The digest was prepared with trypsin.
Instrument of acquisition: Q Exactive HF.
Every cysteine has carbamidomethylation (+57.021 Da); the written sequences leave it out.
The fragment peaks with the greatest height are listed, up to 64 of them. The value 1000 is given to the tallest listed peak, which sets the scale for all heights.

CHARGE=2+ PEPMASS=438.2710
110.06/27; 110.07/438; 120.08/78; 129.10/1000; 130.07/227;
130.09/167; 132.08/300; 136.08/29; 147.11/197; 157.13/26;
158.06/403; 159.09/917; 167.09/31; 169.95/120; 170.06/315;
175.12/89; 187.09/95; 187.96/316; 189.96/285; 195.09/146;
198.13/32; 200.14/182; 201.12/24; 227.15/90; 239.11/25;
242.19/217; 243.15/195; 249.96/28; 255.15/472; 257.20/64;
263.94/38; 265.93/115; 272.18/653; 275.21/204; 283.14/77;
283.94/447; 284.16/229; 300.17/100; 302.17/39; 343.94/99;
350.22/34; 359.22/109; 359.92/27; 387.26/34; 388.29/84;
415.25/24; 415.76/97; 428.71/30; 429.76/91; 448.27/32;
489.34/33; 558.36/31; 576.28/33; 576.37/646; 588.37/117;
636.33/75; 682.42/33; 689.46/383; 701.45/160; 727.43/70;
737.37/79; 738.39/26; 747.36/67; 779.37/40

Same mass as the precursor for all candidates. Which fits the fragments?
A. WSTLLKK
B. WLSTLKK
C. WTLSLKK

Chosen: B (WLSTLKK). b and y ions matched to peaks: 4 for A, 7 for B and 4 for C.

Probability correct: 0.99
Peak identities: 147.11 y1, 275.21 y2, 388.29 y3, 489.34 y4, 576.37 y5, 689.46 y6, 300.17 b2, 129.10 y1-18, 130.09 y1-17, 257.20 y2-18, 558.36 y5-18, 272.18 a2, 429.76 prec-17^2, 284.16 int. LST-18, 302.17 int. LST, 415.25 int. LSTL, 159.09 immonium W